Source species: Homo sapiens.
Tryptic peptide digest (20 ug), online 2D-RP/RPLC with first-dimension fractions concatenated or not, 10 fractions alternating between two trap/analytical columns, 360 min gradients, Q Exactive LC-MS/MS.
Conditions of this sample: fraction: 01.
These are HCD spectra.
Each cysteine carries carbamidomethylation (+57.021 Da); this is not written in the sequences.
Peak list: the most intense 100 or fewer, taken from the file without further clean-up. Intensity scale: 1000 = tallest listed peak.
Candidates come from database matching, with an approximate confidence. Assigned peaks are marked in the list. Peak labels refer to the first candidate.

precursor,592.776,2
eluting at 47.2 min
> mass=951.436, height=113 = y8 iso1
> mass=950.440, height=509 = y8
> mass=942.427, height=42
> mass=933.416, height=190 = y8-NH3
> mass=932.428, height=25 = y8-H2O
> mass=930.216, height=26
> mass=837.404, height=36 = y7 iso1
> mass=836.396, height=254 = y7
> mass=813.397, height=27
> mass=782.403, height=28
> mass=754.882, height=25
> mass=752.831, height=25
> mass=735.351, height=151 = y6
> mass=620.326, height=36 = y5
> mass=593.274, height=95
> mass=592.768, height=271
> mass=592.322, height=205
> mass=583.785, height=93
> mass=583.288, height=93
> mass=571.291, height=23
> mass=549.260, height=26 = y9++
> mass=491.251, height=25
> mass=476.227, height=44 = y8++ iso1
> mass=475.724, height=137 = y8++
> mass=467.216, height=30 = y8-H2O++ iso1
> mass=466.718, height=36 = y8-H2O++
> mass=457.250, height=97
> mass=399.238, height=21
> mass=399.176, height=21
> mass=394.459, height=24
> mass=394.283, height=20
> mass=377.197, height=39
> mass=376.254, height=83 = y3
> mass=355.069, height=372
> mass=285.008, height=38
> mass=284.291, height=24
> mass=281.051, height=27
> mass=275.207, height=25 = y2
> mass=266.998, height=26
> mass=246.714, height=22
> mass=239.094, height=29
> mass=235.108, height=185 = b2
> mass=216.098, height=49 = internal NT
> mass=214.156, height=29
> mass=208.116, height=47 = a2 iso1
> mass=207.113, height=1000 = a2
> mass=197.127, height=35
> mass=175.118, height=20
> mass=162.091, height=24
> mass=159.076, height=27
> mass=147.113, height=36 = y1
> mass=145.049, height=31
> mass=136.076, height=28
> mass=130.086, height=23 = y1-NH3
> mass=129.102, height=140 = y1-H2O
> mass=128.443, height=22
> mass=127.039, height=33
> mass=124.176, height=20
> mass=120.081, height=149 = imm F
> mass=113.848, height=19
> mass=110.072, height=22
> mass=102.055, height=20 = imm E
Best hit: SFNTDEDTKK, near certain, 99%
Modified residues: none; Bonds covered: 8 of 9